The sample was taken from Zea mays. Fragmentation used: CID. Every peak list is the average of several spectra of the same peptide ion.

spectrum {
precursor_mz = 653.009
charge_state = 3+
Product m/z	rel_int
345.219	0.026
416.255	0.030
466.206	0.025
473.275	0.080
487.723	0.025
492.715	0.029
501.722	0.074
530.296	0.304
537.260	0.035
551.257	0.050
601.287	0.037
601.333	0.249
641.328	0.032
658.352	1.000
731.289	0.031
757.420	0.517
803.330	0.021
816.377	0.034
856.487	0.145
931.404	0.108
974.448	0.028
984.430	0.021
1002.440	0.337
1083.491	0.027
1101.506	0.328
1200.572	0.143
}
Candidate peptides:
1) TVVDHTYDAVVVGAGGAGLR | confident
Modified residues: none
Elemental formula: C85H137N25O28
Matched intensity: 96%
Bonds covered: 11 of 19
Order not fixed by the main ion series: T1-Y7, G18-R20
Fragment assignments: y3+ at 345.219, y4+ at 416.255, y5+ at 473.275, y6+ at 530.296, y7+ at 601.333, y8+ at 658.352, y9+ at 757.420, y10+ at 856.487, b7+ at 816.377, b8+ at 931.404, b8++ at 466.206, b9+ at 1002.440, b9++ at 501.722, b10+ at 1101.506, b10++ at 551.257, b11+ at 1200.572, y8-NH3+ at 641.328, b9-H2O+ at 984.430, b9-H2O++ at 492.715, b10-H2O+ at 1083.491, a9+ at 974.448